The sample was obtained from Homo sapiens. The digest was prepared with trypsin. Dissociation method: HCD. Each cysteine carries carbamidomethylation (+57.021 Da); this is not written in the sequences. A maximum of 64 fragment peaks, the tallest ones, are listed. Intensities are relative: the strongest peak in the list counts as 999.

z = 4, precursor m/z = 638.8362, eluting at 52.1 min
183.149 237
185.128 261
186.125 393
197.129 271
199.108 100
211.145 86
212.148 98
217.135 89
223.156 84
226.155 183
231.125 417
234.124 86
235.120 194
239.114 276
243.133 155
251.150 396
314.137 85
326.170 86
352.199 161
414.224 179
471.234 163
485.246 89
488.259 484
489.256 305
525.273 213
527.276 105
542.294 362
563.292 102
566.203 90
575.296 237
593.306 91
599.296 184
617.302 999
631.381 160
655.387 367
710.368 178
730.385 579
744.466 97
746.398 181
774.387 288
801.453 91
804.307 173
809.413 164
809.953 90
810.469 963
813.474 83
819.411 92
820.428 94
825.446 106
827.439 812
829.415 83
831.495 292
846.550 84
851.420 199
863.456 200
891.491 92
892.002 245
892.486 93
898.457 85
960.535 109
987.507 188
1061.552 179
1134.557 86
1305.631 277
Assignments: 617.302 y5 | 827.439 y7 | 730.385 y6 | 488.259 y4 | 655.387 b6 | 542.294 b5 | 525.273 b5-NH3 | 863.456 b15++ | 599.296 y5-H2O | 226.155 b2 | 746.398 b13++ | 414.224 y7++ | 1061.552 y9 | 471.234 y4-NH3 | 199.108 b4-NH3++ | 593.306 PETKH internal
Candidate sequences:
1. KPTSQIPETKHPFSFPLENQAR (prob. 0.90)
Mods: none
Theoretical neutral mass: 2551.3183 Da
From protein: Myb-binding protein 1A (MYBBP1A, Q9BQG0)
Order not shown by the fragments: K1-P2, T3-Q5, P7-F13, S14-F15, N19-R22